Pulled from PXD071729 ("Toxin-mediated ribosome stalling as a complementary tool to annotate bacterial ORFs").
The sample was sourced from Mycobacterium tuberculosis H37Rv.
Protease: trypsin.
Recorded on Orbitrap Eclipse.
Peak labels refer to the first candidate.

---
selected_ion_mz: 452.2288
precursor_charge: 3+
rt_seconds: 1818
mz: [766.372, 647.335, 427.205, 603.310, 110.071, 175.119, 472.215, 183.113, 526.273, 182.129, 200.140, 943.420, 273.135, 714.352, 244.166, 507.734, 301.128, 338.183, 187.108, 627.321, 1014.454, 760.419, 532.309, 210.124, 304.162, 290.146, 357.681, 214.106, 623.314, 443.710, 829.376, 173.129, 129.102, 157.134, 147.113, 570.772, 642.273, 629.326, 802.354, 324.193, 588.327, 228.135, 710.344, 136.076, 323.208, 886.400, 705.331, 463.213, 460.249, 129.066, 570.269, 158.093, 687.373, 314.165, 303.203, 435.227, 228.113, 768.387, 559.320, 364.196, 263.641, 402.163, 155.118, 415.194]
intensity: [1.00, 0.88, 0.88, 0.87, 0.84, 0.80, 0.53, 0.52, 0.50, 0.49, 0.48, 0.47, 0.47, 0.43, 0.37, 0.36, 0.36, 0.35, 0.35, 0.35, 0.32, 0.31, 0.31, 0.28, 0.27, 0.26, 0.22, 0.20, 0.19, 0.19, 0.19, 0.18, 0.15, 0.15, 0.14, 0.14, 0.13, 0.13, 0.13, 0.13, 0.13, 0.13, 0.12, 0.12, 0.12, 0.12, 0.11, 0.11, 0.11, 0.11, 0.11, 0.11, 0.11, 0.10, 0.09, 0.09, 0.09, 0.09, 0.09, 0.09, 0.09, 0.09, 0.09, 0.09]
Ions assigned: 427.205 [y3] | 110.071 [imm. H] | 175.119 [y1] | 472.215 [y9 2+] | 526.273 [y4] | 200.140 [a2] | 943.420 [y9] | 714.352 [y6] | 507.734 [y10 2+] | 338.183 [TVH internal] | 627.321 [y5] | 1014.454 [y10] | 210.124 [b2-H2O] | 290.146 [y2] | 357.681 [y6 2+] | 214.106 [y3 2+] | 623.314 [b7-H2O] | 829.376 [y7] | 324.193 [b3-NH3] | 228.135 [b2] | 710.344 [b8-H2O] | 323.208 [b3-H2O] | 886.400 [y8] | 463.213 [y9-H2O 2+] | 129.066 [AG internal] | 158.093 [y1-NH3] | 314.165 [y5 2+] | 263.641 [y4 2+] | 415.194 [y7 2+]
Interpretation: QVIAGGDSTVHDR
Confidence in the match: very high, 99%
Modifications: none
Chemical formula: C55H91N19O21
Calculated monoisotopic mass: 1353.6637 Da
Precursor error: +0.6 ppm
Protein match: Conserved protein (Rv1513, P71792)
Protein's organism: Mycobacterium tuberculosis
Measured neutral mass: 1353.665 Da
Probably mixed in: GSLDTQGVK, 2+, precursor 452.74. Ions: 147.113 [y1] | 303.203 [y3] | 532.309 [y5] | 647.335 [y6] | 760.419 [y7]